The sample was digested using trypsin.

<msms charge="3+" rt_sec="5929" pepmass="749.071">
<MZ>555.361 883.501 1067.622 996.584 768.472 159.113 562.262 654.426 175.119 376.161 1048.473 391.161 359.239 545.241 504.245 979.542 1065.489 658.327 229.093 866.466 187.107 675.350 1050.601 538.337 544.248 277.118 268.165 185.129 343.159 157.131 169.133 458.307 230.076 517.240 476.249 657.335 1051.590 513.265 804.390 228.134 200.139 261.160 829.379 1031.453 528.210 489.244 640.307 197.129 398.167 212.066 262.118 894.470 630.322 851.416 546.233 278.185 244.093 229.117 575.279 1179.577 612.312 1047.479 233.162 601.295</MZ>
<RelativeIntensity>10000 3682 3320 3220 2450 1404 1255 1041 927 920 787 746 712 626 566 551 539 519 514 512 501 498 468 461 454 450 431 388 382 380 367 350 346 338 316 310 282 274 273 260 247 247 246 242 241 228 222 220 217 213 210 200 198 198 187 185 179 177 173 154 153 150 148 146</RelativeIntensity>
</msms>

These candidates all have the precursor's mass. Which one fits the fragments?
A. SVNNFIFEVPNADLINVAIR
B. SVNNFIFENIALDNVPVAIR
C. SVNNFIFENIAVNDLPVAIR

B, which is SVNNFIFENIALDNVPVAIR. b and y ions with a match: 6 for A, 14 for B and 11 for C.

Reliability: 0.99
Annotated peaks:
m/z 555.36: y5
m/z 883.50: y8
m/z 1067.62: y10
m/z 996.58: y9
m/z 768.47: y7
m/z 159.11: a2
m/z 562.26: b5
m/z 654.43: y6
m/z 175.12: y1
m/z 376.16: int. NNF
m/z 1048.47: b9-NH3
m/z 391.16: int. FEN
m/z 359.24: y3
m/z 545.24: b5-NH3
m/z 504.25: int. IFEN
m/z 1065.49: b9
m/z 658.33: b6-NH3
m/z 229.09: int. NN
m/z 866.47: y8-NH3
m/z 187.11: b2
m/z 675.35: b6
m/z 1050.60: y10-NH3
m/z 538.34: y5-NH3
m/z 544.25: b5-H2O
m/z 277.12: int. FE
m/z 268.17: int. PVA
m/z 185.13: int. IA
m/z 343.16: int. LDN
m/z 169.13: int. VP-CO
m/z 458.31: y4
m/z 230.08: int. DN
m/z 657.34: b6-H2O
m/z 228.13: int. NI
m/z 200.14: int. NI-CO
m/z 261.16: int. FI
m/z 489.24: int. NNFI
m/z 197.13: int. VP
m/z 398.17: b4-NH3
m/z 262.12: int. NF
m/z 278.19: y5²⁺
m/z 244.09: int. EN
m/z 229.12: int. LD
m/z 1047.48: b9-H2O